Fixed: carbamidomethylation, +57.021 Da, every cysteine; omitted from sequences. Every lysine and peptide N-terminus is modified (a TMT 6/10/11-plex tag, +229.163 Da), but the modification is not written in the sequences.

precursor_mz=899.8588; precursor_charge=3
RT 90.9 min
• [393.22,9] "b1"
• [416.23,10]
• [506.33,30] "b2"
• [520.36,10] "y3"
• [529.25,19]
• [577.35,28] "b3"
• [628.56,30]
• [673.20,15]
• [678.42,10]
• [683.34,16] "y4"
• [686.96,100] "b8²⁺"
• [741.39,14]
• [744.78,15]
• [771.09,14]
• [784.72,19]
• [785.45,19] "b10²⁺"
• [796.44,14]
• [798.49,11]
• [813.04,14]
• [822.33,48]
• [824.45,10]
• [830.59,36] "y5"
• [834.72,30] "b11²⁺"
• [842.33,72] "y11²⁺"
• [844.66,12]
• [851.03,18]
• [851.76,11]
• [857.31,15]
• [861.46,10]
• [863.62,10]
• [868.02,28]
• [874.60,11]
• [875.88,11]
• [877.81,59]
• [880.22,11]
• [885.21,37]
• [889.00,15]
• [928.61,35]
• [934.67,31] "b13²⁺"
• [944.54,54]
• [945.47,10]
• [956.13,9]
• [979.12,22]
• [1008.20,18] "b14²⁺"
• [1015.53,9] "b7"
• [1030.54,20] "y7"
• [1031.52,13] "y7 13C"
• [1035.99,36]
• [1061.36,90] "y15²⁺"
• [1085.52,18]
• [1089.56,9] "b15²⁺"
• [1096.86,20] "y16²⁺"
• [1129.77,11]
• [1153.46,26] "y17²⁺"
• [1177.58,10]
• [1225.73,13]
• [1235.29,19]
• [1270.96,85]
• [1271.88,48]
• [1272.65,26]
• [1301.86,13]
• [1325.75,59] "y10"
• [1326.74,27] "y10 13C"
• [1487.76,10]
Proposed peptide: YLAPNNLKPVVAEFYGSK (high, 99%)
Molecular formula: C119[13C]12H204N25[15N]3O32 | Theoretical neutral mass: 2696.5510 Da | Precursor error: +1.3 ppm | Share of listed intensity explained: 43% | Cleavages seen: 10 of 17 | Organism: Homo sapiens | Measured neutral mass: 2696.555 Da | Termini: one end was not made by the enzyme | Residues whose order the peaks leave open: P4-L7, P9-V10, A12-E13, G16-K18

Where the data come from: The sample was prepared from Homo sapiens. Proteolysis was carried out with trypsin. Fragmentation by CID; spectra measured on Orbitrap Fusion Lumos. Low-resolution MS/MS; allow 0.5 m/z on fragment masses.